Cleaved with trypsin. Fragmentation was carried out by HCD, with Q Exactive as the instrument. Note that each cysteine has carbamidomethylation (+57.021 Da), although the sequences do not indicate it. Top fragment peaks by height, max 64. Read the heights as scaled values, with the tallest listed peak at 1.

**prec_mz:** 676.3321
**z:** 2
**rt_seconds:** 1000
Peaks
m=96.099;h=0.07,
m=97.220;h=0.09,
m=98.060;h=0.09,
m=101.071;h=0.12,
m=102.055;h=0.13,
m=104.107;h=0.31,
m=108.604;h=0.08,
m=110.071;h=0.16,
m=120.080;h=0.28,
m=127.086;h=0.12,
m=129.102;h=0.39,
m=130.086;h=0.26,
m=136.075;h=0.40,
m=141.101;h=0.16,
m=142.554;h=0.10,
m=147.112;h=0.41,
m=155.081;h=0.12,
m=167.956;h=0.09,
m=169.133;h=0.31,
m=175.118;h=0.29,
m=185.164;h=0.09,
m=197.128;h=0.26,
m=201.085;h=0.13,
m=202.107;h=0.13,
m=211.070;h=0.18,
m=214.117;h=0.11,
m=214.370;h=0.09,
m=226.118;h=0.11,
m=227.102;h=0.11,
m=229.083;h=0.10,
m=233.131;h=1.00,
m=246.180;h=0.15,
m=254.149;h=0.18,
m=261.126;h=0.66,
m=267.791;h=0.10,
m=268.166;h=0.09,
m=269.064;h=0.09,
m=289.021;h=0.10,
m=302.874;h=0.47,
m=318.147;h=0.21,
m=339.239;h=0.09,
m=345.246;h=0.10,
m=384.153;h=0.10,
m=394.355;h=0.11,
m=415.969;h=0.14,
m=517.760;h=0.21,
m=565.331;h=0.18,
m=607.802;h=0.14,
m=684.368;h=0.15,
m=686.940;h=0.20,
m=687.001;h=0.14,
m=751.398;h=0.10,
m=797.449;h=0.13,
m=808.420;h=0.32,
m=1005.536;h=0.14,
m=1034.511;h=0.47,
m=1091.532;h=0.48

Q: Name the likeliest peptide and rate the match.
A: M[+15.9949]LGPEGGEGYVVK
Chance of being right: 0.99
Could also be: none close

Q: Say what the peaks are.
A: 147.112 [y1] | 246.180 [y2] | 345.246 [y3] | 565.331 [y5] | 751.398 [y7] | 808.420 [y8] | 1034.511 [y10] | 517.760 [y10^2+] | 1091.532 [y11] | 261.126 [b2] | 318.147 [b3] | 129.102 [y1-18] | 130.086 [y1-17] | 197.128 [b2-64] | 254.149 [b3-64] | 233.131 [a2] | 127.086 [internal GP-28] | 155.081 [internal GP] | 227.102 [internal PE] | 268.166 [internal LGP] | 102.055 [Imm-E] | 136.075 [Imm-Y]